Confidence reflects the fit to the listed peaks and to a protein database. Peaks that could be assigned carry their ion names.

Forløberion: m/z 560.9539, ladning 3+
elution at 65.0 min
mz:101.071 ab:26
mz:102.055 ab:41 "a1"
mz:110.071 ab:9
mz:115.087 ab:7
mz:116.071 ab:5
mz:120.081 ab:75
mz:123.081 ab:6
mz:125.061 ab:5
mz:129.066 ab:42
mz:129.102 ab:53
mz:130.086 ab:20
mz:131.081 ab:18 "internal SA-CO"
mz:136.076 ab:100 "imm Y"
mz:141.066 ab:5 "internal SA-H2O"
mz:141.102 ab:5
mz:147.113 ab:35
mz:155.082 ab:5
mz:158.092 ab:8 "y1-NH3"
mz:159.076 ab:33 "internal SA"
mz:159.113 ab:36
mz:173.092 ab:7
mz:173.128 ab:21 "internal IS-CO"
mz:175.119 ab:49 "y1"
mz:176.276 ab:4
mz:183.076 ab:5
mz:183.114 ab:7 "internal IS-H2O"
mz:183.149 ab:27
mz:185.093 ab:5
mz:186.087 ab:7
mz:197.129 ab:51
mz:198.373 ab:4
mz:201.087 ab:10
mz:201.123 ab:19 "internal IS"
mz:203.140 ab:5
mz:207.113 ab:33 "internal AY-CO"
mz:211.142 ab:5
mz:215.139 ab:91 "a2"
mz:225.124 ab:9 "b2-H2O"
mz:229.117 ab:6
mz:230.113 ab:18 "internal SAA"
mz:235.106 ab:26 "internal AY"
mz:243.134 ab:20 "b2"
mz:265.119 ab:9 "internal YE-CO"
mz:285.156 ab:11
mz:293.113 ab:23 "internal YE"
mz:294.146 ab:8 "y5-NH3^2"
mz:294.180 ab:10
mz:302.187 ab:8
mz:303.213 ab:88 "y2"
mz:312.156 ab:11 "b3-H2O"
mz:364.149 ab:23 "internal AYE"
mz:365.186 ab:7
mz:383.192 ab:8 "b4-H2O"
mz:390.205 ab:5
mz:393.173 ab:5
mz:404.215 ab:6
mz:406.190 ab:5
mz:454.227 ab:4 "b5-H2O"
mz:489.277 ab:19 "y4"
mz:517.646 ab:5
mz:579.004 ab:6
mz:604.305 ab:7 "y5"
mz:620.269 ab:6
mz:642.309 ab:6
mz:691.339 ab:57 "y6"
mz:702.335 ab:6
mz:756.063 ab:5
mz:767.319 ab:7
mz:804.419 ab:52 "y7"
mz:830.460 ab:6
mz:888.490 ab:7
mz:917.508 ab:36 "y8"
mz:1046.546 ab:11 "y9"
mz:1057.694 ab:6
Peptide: EISAAYEILSDADKR
Confidence in the match: 99%
Mods: none; Chemical formula: C72H117N19O27; Theoretical neutral mass: 1679.8366 Da; Matched intensity: 59%; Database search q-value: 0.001; Source protein: J domain-containing protein (PHATRDRAFT_38015, B7G4P7); Location: 55-69; Protein's organism: Phaeodactylum tricornutum

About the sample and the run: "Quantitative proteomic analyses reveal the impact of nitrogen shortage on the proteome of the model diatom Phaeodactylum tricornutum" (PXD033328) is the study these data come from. The sample under study is from Phaeodactylum tricornutum. The sample: strain: Pt1 CCMP2561; material: cells; time: 7 days. The protein sample was treated with trypsin for digestion. The instrument was Q Exactive HF, and the fragmentation method was HCD.